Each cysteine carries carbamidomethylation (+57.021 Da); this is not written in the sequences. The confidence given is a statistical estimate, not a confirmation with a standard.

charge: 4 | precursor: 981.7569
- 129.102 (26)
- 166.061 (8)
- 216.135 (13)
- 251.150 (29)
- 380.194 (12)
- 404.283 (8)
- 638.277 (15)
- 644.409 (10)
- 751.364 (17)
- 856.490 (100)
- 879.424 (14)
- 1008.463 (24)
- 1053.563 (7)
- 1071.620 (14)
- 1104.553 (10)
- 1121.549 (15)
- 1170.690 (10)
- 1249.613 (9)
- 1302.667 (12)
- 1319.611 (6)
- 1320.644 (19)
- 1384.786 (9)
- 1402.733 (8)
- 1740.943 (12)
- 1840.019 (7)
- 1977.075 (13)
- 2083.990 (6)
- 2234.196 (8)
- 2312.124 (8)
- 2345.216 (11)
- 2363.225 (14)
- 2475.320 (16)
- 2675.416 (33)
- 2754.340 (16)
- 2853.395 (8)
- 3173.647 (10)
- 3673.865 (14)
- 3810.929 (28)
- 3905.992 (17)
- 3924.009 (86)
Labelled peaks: y8 = 856.490, p = 3924.009, y24 = 2675.416, b2 = 251.150, y33 = 3810.929, b8 = 1008.463, b11 = 1320.644, b6 = 751.364, b23 = 2754.340, b9 = 1121.549, b5 = 638.277, y32 = 3673.865, y21 = 2363.225, b7 = 879.424, y10 = 1071.620, y18 = 1977.075, internal-SK = 216.135, y16 = 1740.943, b3 = 380.194, y21-H2O = 2345.216, y11 = 1170.690, y28 = 3173.647, y6 = 644.409, b10 = 1249.613, y13 = 1384.786, b19 = 2312.124, b24 = 2853.395, y17 = 1840.019, y19²⁺ = 1053.563
Best hit: LHEEEIQELQAQIQEQ[Deamidated]HVQIDVDVSKPDLTAALR
Reliability: 0.70
Close rivals: LHEEEIQELQAQIQ[Deamidated]EQHVQIDVDVSKPDLTAALR, probability 0.10; LHEEEIQELQAQ[Deamidated]IQEQHVQIDVDVSKPDLTAALR, probability 0.10
The fragments leave the site open.
Source protein: Vimentin (VIM, P08670) | Neutral mass: 3922.998 Da

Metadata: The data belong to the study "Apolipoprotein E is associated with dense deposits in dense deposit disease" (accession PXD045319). The sample originates from Homo sapiens. The sample: material: laser-microdissected glomeruli (FFPE kidney biopsy). Protease used: trypsin.